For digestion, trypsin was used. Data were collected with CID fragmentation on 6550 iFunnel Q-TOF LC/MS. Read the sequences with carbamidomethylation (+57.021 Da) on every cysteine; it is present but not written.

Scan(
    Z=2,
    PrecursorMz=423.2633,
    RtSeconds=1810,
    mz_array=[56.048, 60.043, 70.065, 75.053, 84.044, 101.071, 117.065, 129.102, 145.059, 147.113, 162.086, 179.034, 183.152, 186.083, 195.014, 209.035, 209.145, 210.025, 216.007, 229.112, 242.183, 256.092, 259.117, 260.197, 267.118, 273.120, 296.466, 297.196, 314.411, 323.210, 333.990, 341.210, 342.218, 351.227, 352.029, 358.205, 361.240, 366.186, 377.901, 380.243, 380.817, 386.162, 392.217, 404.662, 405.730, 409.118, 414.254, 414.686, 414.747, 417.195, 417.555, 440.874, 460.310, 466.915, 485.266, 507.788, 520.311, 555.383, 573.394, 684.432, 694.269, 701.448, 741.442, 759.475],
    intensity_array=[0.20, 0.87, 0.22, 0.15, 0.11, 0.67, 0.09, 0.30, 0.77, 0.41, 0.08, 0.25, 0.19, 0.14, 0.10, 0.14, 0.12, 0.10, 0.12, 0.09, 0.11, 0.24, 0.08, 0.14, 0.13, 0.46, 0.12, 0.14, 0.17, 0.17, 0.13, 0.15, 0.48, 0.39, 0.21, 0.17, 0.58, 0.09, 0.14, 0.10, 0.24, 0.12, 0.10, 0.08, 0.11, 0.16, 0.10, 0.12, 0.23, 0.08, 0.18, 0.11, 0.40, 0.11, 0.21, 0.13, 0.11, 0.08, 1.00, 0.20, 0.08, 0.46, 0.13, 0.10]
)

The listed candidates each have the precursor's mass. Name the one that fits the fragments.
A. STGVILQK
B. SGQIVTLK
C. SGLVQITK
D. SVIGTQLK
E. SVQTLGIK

Candidate B. Tally of matched b and y ions: 1 for A, 10 for B, 6 for C, 2 for D and 2 for E.

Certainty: probable
Peak assignments: 147.113 [y1], 260.197 [y2], 361.240 [y3], 460.310 [y4], 573.394 [y5], 701.448 [y6], 351.227 [y6++], 145.059 [b2], 273.120 [b3], 485.266 [b5], 129.102 [y1-H2O], 242.183 [y2-H2O], 555.383 [y5-H2O], 684.432 [y6-NH3], 342.218 [y6-H2O++], 741.442 [y7-NH3], 256.092 [b3-NH3], 60.043 [a1], 117.065 [a2], 414.254 [precursor-H2O++], 414.747 [precursor-NH3++], 84.044 [immonium Q-NH3], 101.071 [immonium Q]